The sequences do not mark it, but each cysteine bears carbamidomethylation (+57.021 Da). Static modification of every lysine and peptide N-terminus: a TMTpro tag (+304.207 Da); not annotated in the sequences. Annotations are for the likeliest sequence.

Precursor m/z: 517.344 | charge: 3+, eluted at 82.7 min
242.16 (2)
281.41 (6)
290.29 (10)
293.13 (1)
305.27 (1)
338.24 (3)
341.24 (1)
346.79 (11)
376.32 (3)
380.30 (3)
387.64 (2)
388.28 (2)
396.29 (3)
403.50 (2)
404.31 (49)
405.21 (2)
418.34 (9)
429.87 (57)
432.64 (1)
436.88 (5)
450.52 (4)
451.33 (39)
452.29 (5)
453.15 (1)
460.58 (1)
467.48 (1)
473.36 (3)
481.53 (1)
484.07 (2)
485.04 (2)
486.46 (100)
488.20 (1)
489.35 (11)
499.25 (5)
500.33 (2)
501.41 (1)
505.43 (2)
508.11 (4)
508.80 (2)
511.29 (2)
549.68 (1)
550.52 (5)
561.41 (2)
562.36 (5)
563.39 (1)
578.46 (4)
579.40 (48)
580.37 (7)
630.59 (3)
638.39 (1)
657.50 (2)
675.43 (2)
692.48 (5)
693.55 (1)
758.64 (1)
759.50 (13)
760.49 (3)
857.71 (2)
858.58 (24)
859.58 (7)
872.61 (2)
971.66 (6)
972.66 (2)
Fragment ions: y1 = 451.33, y2 = 579.40, y2(2+) = 290.29, y3 = 692.48, y3(2+) = 346.79, y4(2+) = 396.29, b1 = 418.34, b3 = 630.59, b4 = 759.50, b4(2+) = 380.30, b5 = 858.58, b5(2+) = 429.87, b6 = 971.66, b6(2+) = 486.46, b7(2+) = 550.52, y2-NH3 = 562.36, a2 = 489.35, y1 iso1 = 452.29, y2-NH3 iso1 = 563.39, y2 iso1 = 580.37, y3 iso1 = 693.55, b4 iso1 = 760.49, b5 iso1 = 859.58, b6 iso1 = 972.66
Proposed sequence: LVLEVLQK
Est. probability: 90%
Not ruled out: IIDLVLQK 10%
The fragments do not clearly separate these candidates.
Formula: C60[13C]14H130N12[15N]4O18; Calculated mass: 1549.0100 Da; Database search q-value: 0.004; Protein match: Centromere/kinetochore protein zw10 homolog (ZW10, O43264); Position in protein: 298-305

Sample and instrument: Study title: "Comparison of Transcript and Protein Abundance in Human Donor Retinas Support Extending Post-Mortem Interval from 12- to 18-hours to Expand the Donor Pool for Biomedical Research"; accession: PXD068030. The sample was taken from Homo sapiens. Experimental condition: material: retina (macular punch inferior to fovea); mixed in multiplex: post-mortem interval 12 h and 18 h, 7 donors; fraction: high pH fraction 34% acetonitrile. Proteins were digested with trypsin. For these measurements the instrument was Orbitrap Eclipse and fragmentation was done by CID. MS2 resolution: low (0.5 m/z tolerance).